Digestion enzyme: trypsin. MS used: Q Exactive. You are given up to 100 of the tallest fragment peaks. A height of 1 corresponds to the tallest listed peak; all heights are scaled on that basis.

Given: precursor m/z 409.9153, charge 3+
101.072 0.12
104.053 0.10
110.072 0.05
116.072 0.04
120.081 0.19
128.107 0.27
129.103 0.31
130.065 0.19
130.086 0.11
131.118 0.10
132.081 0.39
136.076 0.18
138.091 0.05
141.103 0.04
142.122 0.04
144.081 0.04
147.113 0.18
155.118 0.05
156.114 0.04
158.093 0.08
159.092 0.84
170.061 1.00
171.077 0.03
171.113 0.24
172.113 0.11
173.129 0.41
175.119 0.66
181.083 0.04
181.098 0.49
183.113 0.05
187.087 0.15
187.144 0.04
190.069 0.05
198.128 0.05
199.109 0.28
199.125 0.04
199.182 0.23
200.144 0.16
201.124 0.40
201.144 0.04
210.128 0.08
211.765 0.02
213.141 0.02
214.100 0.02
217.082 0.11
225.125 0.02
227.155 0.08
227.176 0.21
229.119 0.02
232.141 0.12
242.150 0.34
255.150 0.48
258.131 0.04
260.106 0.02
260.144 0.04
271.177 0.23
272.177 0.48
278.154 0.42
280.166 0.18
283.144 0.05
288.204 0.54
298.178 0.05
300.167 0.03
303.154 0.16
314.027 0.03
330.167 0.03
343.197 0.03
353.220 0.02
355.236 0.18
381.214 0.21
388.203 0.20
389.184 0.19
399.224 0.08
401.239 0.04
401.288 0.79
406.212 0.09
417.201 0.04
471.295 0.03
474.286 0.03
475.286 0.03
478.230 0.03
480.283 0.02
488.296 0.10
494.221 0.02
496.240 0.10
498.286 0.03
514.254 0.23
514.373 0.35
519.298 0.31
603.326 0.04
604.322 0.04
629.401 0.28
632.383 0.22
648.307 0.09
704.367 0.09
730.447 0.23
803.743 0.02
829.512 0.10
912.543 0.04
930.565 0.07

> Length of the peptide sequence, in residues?
Peptide length = 11 residues.

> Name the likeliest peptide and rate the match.
VTPTVTDIIIR, firm

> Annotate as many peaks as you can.
401.288 = y3, 175.119 = y1, 288.204 = y2, 173.129 = a2, 201.124 = b2, 514.373 = y4, 629.401 = y5, 271.177 = y2-NH3, 514.254 = int PTVTD, 730.447 = y6, 381.214 = b4-H2O, 280.166 = b3-H2O, 829.512 = y7, 399.224 = b4, 158.093 = y1-NH3, 930.565 = y8, 298.178 = b3, 183.113 = b2-H2O, 912.543 = y8-H2O, 417.201 = int TVTD, 201.144 = y3^2+, 330.167 = int TDI, 480.283 = b5-H2O

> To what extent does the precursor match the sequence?
The error is +0.5 ppm relative to the theoretical m/z of 409.9151.